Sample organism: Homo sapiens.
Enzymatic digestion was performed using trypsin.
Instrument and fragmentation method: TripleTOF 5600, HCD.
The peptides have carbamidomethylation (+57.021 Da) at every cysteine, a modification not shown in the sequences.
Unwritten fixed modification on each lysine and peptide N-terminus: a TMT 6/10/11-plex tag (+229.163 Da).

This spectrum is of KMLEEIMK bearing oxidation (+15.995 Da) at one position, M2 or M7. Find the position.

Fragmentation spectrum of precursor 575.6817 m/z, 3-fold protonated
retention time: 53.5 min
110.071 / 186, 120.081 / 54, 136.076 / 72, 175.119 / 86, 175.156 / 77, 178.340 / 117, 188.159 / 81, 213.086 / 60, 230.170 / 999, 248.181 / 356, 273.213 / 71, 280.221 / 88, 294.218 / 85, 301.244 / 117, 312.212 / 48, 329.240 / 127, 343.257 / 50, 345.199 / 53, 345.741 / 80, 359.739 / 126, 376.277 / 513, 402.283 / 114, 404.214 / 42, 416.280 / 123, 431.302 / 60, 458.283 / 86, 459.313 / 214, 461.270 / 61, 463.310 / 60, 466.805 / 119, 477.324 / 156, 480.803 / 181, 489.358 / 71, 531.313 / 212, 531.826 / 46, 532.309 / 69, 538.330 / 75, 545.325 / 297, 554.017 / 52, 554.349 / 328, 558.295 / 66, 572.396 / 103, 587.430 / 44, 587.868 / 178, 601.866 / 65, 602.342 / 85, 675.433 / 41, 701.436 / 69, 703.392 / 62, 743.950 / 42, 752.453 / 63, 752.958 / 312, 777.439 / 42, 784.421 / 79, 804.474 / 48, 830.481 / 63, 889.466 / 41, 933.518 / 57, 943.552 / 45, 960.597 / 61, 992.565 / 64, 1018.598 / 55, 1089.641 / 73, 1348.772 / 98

The modification must be on M7, not on M2, to fit b2++ at 359.739, b4++ at 480.803 and b5++ at 545.325. The site is M7: KMLEEIM(ox)K.

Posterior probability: 0.99
Identified fragments:
mz,ion
230.17,whole tag
294.22,b1++
359.74,b2++
376.28,y1
416.28,b3++
459.31,y2-CH4SO
480.80,b4++
545.33,b5++
554.35,parent-CH4SO+++
572.40,y3-CH4SO
587.43,b1
601.87,b6++
830.48,y5-CH4SO
960.60,b4
1089.64,b5